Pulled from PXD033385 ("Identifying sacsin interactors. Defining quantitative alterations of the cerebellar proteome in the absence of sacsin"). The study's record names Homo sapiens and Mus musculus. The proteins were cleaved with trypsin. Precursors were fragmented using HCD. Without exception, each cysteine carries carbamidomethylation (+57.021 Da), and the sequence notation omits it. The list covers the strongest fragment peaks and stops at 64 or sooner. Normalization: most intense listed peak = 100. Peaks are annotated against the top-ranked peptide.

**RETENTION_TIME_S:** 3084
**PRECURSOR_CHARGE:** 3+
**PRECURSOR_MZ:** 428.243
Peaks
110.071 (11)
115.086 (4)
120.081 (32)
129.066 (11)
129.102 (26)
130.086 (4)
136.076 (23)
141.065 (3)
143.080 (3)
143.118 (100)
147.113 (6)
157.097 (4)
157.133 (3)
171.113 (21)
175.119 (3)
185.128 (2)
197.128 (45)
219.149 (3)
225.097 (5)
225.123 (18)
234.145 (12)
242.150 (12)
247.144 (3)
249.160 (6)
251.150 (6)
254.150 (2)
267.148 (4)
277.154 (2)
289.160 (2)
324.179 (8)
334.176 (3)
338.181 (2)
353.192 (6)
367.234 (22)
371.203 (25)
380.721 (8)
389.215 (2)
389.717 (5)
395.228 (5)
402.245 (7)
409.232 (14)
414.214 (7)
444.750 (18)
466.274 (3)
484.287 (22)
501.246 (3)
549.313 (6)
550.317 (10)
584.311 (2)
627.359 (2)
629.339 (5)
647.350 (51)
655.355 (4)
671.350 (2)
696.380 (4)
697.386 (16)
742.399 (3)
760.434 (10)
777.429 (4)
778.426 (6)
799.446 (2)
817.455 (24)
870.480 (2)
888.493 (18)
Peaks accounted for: 147.113 is y1 | 234.145 is y2 | 371.203 is y3 | 484.287 is y4 | 647.350 is y5 | 324.179 is y5^2 | 760.434 is y6 | 380.721 is y6^2 | 817.455 is y7 | 409.232 is y7^2 | 888.493 is y8 | 444.750 is y8^2 | 225.123 is b2 | 395.228 is b4 | 129.102 is y1-H2O | 130.086 is y1-NH3 | 353.192 is y3-H2O | 466.274 is y4-H2O | 629.339 is y5-H2O | 870.480 is y8-H2O | 197.128 is a2 | 254.150 is a3 | 367.234 is a4 | 129.066 is internal AG | 143.118 is internal LG-CO | 157.133 is internal IA-CO | 171.113 is internal LG | 185.128 is internal IA | 225.097 is internal HS | 242.150 is internal GIA | 249.160 is internal LY-CO | 251.150 is internal LH | 277.154 is internal LY | 334.176 is internal GLY | 338.181 is internal LHS | 414.214 is internal YLH | 501.246 is internal YLHS | 110.071 is Imm-H | 136.076 is Imm-Y
Peptide candidates:
1. (pyro)-ELGIAGLYLHSK - fair